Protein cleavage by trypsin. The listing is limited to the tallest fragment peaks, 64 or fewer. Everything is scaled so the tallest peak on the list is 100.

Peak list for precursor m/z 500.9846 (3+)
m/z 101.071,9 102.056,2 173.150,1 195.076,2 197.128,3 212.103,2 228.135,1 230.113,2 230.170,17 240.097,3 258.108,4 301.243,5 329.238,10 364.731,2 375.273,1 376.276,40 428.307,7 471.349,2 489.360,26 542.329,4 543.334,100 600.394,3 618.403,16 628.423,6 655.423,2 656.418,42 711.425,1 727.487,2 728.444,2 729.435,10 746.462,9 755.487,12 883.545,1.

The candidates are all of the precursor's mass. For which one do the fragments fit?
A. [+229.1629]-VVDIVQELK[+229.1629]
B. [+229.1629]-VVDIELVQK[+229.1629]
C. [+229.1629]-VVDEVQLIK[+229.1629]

Select A ([+229.1629]-VVDIVQELK[+229.1629]).

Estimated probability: 99%
Peak annotations: {"imm(Q)": 101.071, "imm(E)": 102.056, "internal-VQ": 228.135, "internal-QE-28": 230.113, "tag ion": 230.170, "internal-QE-18": 240.097, "internal-QE": 258.108, "a1": 301.243, "b1": 329.238, "y4-18^2+": 364.731, "y1": 376.276, "b2": 428.307, "y2-18": 471.349, "y2": 489.360, "b3": 543.334, "y3-18": 600.394, "y3": 618.403, "a4": 628.423, "b4": 656.418, "a5": 727.487, "y4-18": 728.444, "y4-17": 729.435, "y4": 746.462, "b5": 755.487, "b6": 883.545}